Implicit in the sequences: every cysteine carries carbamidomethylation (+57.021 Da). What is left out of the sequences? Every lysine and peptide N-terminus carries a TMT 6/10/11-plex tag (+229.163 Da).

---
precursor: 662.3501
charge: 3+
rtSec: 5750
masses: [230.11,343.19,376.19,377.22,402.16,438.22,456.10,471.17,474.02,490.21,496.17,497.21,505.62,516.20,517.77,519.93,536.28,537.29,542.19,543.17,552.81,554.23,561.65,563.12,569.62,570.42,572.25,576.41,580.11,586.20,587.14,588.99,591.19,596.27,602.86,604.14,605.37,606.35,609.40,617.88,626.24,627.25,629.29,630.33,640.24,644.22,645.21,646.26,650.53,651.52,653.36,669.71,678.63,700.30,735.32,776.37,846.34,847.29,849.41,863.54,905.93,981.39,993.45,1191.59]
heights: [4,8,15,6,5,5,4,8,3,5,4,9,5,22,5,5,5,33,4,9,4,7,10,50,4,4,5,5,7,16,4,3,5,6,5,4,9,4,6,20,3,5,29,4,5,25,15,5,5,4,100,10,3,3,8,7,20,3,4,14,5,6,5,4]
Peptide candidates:
1. NLEPYFESFINNLR | 99%
Molecular formula: C89[13C]4H138N21[15N]O26 | Calculated monoisotopic mass: 1984.0257 Da | Precursor mass error: +1.4 ppm | Intensity explained: 30% | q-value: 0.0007 | Species: Homo sapiens | Precursor neutral mass: 1984.028 Da | Specificity: one end was not made by the enzyme | Stretches of unproven order: N1-E3, P4-Y5
Explained peaks:
402.16,y3
497.21,y8^2+ or b6^2+
516.20,y4
570.42,y9^2+
586.20,b3
587.14,b3 13C
596.27,b8-H2O^2+
605.37,b8^2+
629.29,y5
630.33,y5 13C
669.71,b9-H2O^2+
700.30,y11^2+
735.32,b10^2+
776.37,y6
846.34,b5
847.29,b5 13C
849.41,b12^2+
863.54,y7
905.93,b13^2+
993.45,b6

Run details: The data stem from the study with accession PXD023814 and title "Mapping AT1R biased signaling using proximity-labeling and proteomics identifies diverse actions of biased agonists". Source organism: Homo sapiens. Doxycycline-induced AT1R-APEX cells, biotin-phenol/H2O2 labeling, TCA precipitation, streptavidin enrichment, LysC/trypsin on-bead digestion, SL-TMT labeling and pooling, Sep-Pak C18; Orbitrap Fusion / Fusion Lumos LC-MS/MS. Sample details: material: cells (streptavidin-enriched proximity-labeled proteins); genotype: doxycycline-inducible AT1R-APEX overexpression; extract: biotin-streptavidin enrichment; method: TMT multiplexed labeling, Orbitrap. Proteins were digested with trypsin. Peptide fragmentation: CID. Low-resolution MS/MS; allow 0.5 m/z on fragment masses.